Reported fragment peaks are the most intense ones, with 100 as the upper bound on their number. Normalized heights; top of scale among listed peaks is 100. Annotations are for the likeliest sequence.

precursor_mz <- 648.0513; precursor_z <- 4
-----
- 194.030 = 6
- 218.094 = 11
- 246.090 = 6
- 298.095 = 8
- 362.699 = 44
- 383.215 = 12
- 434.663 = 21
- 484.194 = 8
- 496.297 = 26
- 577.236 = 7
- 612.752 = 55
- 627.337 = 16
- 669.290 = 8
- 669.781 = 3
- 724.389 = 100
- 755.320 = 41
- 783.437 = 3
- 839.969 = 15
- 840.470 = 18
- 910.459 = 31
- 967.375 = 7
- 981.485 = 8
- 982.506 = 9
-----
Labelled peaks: y3 +AHR (383.215), y4 +L (496.297), y5 +M (627.337), y6 +P (724.389), y6++ (362.699), y8 +GE (910.459), y9 +A (981.485), b2 +C(+57.02)H (298.095), b7++ (434.663), b8 +V (967.375), b8++ (484.194), b9++ +W (577.236), b10++ +A (612.752), b11++ +I (669.290), b13++ +GD (755.320)
Shortlist: {"C(+57.02)HTSMHNVWAIGDVAGEPMLAHR": 0.99}
PTMs: carbamidomethylation on C1; Bond coverage: 13 of 22; Protein's organism: Pseudomonas putida

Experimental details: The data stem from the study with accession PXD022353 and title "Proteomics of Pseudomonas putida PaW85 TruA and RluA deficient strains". Organism of origin: Pseudomonas putida KT2440. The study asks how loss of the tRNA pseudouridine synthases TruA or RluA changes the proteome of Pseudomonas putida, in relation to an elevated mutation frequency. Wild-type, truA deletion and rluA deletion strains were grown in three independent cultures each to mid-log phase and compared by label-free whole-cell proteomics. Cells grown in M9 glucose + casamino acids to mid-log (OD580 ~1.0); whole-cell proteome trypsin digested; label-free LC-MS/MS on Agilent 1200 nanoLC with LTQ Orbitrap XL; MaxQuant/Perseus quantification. Experimental condition: strain: PaW85 (KT2440 isogenic); material: whole cells; genotype: truA deletion; medium: M9 glucose + casamino acids; time: mid-log phase. Digestion was done with trypsin. Spectra were acquired on LTQ Orbitrap XL.